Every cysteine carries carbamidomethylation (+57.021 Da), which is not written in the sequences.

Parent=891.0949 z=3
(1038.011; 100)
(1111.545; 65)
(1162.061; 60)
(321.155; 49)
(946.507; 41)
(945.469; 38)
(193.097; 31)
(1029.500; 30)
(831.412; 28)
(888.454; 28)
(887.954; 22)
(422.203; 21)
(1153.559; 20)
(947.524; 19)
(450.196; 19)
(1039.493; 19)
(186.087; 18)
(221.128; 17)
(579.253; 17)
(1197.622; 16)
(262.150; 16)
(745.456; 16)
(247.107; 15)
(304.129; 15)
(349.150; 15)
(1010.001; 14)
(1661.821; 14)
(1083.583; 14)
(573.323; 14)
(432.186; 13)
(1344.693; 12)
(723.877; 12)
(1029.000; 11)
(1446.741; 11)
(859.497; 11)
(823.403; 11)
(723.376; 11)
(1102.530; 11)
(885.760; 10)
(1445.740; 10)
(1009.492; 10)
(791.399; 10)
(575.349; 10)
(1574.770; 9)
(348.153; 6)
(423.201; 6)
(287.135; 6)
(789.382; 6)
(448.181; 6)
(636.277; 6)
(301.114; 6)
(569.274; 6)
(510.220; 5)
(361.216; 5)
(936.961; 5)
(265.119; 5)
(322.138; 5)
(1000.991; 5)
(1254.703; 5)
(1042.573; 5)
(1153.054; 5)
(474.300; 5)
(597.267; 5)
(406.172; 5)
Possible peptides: {"GAGYTFGQDISETFNHSNGLTLVSR": "99%"}
Formula: C116H175N33O40; Explained intensity: 79%; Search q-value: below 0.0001; Taxon: Nezara viridula; Observed mass: 2670.263 Da; Residues the ladder does not order: G1-G3, H16-S17, G19-L20, S24-R25
Peak identities: 186.087 b3, 247.107 int. YT-H2O, 262.150 y2, 265.119 int. YT, 301.114 int. GQD, 304.129 int. GYT-H2O, 321.155 a4, 322.138 int. GYT, 349.150 b4, 361.216 y3, 422.203 a5, 432.186 b5-H2O, 448.181 int. FGQD, 450.196 b5, 474.300 y4, 575.349 y5, 579.253 b6-H2O, 597.267 b6, 636.277 b7-H2O, 723.376 y13 2+, 723.877 y13 2+ iso1, 745.456 y7, 831.412 y15 2+, 859.497 y8, 887.954 y16 2+, 888.454 y16 2+ iso1, 936.961 y17-NH3 2+, 945.469 y17 2+, 1000.991 y18-NH3 2+, 1009.492 y18 2+, 1010.001 y18 2+ iso1, 1029.000 y19-H2O 2+, 1029.500 y19-NH3 2+, 1038.011 y19 2+, 1083.583 y10, 1102.530 y20-H2O 2+, 1111.545 y20 2+, 1153.054 y21-H2O 2+, 1153.559 y21-NH3 2+, 1162.061 y21 2+, 1197.622 y11, 1344.693 y12, 1445.740 y13, 1446.741 y13 iso1, 1574.770 y14, 1661.821 y15

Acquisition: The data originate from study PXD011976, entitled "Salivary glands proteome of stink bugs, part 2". Species of origin: Nezara viridula. Sample conditions: material: salivary glands; sex and stage: mature female; extract: soluble protein extract, trypsin digest. Protein cleavage by trypsin. Instrument: Q Exactive Plus.